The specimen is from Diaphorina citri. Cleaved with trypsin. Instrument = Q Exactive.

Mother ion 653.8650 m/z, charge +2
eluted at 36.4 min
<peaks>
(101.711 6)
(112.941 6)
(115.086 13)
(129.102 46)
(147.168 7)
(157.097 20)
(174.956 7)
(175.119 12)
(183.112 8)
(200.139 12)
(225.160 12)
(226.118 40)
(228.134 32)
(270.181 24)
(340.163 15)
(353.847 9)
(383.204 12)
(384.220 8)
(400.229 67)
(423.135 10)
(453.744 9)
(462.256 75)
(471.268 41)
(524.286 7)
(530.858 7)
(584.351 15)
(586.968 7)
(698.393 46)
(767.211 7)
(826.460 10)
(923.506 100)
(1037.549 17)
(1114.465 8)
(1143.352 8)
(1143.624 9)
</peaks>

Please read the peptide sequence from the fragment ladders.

Precursor m/z = 653.8650, charge = 2+, neutral mass = 1305.715 Da.

y-ion ladder, read starting at the C-terminus, from H2O plus a proton (19.018):
y1 175.119: +156.101 = R
y 400.229: +225.110 = a gap consistent with P + Q
y 471.268: +71.039 = A
y 584.351: +113.083 = L/I
y 698.393: +114.042 = N
y 826.460: +128.067 = Q
y 923.506: +97.046 = P
y 1037.549: +114.043 = N
Delta (MH+ - last y): 269.17 = a gap consistent with L/I + R

The b-ion series, read from the N-terminus, with a start of 1.007 (one proton):
b 157.097: +156.090 = a gap consistent with R, or G + V
b 270.181: +113.084 = L/I
b 384.220: +114.039 = N

Result: [gap 156.090]LNPQNLA[gap 225.110]R, incomplete where a mass is shown. L = Leu or Ile.

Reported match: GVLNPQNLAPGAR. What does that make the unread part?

GV weighs 156.090, for the gap of 156.090.
PGA weighs 225.111, for the gap of 225.110.
Its calculated mass is 1305.715 Da, and the precursor gives 1305.715.

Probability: 0.99
Ions assigned: [(923.51, "y9"), (462.26, "y9^2"), (400.23, "y4"), (129.10, "a2"), (698.39, "y7"), (471.27, "y5"), (226.12, "PQ internal"), (228.13, "LN internal"), (270.18, "b3"), (157.10, "b2"), (1037.55, "y10"), (340.16, "NPQ internal"), (584.35, "y6"), (200.14, "LN-CO internal"), (175.12, "y1"), (383.20, "y4-NH3"), (826.46, "y8"), (453.74, "y9-NH3^2"), (384.22, "b4"), (524.29, "PQNLA internal")]